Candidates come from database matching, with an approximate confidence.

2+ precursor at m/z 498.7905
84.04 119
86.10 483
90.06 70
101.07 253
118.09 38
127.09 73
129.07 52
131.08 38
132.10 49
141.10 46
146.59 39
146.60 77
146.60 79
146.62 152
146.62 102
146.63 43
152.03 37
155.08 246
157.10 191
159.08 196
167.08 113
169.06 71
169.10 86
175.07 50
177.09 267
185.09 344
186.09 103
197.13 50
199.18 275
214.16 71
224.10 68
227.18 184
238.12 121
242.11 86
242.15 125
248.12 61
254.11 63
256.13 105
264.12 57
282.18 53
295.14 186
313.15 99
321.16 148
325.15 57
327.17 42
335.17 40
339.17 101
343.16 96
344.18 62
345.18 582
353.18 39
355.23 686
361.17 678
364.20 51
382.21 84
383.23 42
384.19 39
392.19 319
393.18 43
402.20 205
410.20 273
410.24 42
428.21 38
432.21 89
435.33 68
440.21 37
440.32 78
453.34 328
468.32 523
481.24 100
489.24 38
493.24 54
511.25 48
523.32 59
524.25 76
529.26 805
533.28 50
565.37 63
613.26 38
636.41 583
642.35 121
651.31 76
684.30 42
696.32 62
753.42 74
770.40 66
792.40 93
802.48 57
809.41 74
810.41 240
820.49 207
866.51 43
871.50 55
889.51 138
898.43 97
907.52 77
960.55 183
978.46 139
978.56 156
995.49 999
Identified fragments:
90.06 → y1
177.09 → y2
264.12 → y3
361.17 → y4
432.21 → y5
529.26 → y6
642.35 → y7
770.40 → y8
227.18 → b2
355.23 → b3
468.32 → b4
565.37 → b5
636.41 → b6
820.49 → b8
907.52 → b9
159.08 → y2-H2O
343.16 → y4-H2O
511.25 → y6-H2O
802.48 → b8-H2O
889.51 → b9-H2O
199.18 → a2
440.32 → a4
238.12 → internal-APS-H2O
256.13 → internal-APS
282.18 → internal-LPA
353.18 → internal-PAPS
410.24 → internal-QLPA
440.21 → internal-PAPSS
84.04 → Q-NH3 immonium
86.10 → L/I immonium
101.07 → Q immonium
Sequences that fit: {"LLQLPAPSSA": "almost certain"}
Mods: none
Chemical formula: C45H77N11O14
Error: +1.3 ppm
Matched intensity: 45%
Backbone bonds with an ion: 8 of 9
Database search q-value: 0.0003
From protein: Collagen triple helix repeat-containing protein 1 (CTHRC1, Q96CG8)
Location: 21-30
Organism: Homo sapiens
Precursor neutral mass: 995.566 Da

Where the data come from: Organism(s): Homo sapiens. Experimental condition: run type: fraction series; strain: SK-N-MC expressing HLA-A*02:01; material: cells; health: Ewing sarcoma; treatment: untreated; extract: HLA class I peptides (bb7.2 immunoprecipitation); fraction: 10. Which protease was used? None; the peptides were measured undigested. The experiment used Orbitrap Fusion as its mass spectrometer.